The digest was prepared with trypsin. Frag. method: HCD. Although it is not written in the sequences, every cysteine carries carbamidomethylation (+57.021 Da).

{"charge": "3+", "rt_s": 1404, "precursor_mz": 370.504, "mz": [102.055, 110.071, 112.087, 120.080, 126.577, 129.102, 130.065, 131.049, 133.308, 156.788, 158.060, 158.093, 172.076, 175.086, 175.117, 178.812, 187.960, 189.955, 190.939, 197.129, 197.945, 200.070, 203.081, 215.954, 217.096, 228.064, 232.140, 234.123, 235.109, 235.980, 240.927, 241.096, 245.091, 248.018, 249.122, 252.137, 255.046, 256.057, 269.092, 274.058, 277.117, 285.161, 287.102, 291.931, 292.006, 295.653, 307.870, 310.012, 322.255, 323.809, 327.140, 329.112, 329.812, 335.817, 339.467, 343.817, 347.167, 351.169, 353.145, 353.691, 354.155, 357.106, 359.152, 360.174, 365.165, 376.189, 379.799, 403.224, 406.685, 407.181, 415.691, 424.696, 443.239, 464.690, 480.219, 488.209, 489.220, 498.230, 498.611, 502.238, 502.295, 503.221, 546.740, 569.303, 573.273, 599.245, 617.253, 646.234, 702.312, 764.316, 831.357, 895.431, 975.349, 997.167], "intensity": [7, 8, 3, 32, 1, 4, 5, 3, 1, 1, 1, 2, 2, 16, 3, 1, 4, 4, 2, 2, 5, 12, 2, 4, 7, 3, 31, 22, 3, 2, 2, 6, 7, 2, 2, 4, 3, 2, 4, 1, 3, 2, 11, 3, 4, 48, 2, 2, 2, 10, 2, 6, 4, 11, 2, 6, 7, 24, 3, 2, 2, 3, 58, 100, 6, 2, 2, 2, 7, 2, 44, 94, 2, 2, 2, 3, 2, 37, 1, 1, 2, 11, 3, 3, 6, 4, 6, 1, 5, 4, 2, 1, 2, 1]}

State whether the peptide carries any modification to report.
No, none to report.

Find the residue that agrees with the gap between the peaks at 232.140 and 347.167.
The spacing comes out at 115.027. That corresponds to aspartate (D), residue mass 115.027.

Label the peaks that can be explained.
175.117 y1
232.140 y2
347.167 y3
252.137 y4++
295.653 y5++
360.174 y6++
424.696 y7++
498.230 y8++
158.093 y1-NH3
573.273 y5-NH3
702.312 y6-NH3
351.169 y6-H2O++
831.357 y7-NH3
415.691 y7-H2O++
489.220 y8-H2O++
245.091 b2-NH3
234.123 a2
249.122 internal FE-CO
277.117 internal FE
488.209 internal ESRD
102.055 immonium E
112.087 immonium R-NH3
120.080 immonium F

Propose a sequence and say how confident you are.
NFEESRDGR
Conf.: 99%
Close rivals: none in contention

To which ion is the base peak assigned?
The signal at m/z 360.174 is annotated y6++: the last 6 residues (ESRDGR), charge 2+.